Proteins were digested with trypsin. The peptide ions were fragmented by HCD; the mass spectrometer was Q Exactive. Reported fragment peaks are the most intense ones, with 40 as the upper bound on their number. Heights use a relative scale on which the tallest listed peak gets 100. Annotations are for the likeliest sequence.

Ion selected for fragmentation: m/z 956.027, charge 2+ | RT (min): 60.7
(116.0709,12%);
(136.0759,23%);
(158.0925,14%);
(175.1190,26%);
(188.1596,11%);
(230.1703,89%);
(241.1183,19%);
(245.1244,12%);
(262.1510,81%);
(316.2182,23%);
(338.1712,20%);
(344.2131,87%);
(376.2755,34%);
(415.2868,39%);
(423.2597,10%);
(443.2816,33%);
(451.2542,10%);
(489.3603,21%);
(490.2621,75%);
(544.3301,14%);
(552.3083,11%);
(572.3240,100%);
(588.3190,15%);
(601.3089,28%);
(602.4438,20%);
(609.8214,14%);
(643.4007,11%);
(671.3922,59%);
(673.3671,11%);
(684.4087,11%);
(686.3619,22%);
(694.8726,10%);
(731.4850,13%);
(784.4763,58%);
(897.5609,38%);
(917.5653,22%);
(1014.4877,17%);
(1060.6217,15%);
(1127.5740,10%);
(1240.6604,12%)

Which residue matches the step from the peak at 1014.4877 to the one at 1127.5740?
Spacing 113.0863 -> leucine or isoleucine (L/I), residue mass 113.0841.

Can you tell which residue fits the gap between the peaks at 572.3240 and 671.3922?
Gap: 99.0682 | Match: valine (V) | Residue mass: 99.0684

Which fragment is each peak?
175.12 -> y1+ +R, 262.15 -> y2+ +S, 490.26 -> y4+ +VE, 1014.49 -> y8+, 1127.57 -> y9+ +I, 1240.66 -> y10+ +L, 344.21 -> b1+ +(+229.16)-N, 443.28 -> b2+ +V, 572.32 -> b3+ +E, 671.39 -> b4+ +V, 784.48 -> b5+ +L, 897.56 -> b6+ +I, 1060.62 -> b7+ +Y, 158.09 -> y1-NH3+, 245.12 -> y2-NH3+, 316.22 -> a1+, 415.29 -> a2+, 544.33 -> a3+, 643.40 -> a4+, 136.08 -> immonium Y, 230.17 -> whole tag

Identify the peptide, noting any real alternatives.
(+229.16)-NVEVLIYVFDVESR (almost certain)

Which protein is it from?
Ras-related GTP-binding protein A (Rraga, Q80X95), residues 84 to 97 (not unique: other genes encoding it, 1).